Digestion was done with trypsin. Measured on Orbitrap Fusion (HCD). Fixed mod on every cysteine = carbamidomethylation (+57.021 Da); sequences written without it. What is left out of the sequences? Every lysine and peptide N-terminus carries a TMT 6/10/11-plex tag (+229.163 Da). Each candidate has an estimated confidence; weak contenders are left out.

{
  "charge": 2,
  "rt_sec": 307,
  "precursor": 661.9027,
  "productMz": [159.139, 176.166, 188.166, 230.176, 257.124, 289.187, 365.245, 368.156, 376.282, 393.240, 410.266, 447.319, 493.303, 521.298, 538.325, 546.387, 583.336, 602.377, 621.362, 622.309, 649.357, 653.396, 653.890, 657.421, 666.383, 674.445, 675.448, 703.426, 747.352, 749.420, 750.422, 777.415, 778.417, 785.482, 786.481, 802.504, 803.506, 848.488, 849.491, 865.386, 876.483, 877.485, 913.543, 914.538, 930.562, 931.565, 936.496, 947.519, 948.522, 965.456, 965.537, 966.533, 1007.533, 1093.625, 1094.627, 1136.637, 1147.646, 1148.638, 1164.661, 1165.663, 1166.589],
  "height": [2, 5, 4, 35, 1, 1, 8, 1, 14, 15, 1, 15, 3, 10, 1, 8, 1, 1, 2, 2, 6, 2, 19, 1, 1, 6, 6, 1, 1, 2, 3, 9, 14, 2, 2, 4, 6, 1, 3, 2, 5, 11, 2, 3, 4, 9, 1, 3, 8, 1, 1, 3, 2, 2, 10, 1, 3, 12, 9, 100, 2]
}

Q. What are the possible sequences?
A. YQQQVAK
Assignment confidence: 0.99

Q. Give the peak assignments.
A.
mz,ion
447.319,y2
393.240,b1
376.282,y1
521.298,b2
777.415,b4
365.245,a1
546.387,y3
649.357,b3
674.445,y4
876.483,b5
802.504,y5
930.562,y6
947.519,b6
493.303,a2
621.362,a3
749.420,a4
653.396,prec-NH3++
785.482,y5-NH3
913.543,y6-NH3
657.421,y4-NH3
848.488,a5

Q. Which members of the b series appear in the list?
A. b1, b2, b3, b4, b5 and b6.

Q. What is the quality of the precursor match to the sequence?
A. We calculate m/z 661.8953, so the error is +11.2 ppm.

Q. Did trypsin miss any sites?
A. It has none.

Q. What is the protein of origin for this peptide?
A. Serine hydroxymethyltransferase (glyA, Q8XA55), residues 287 to 293.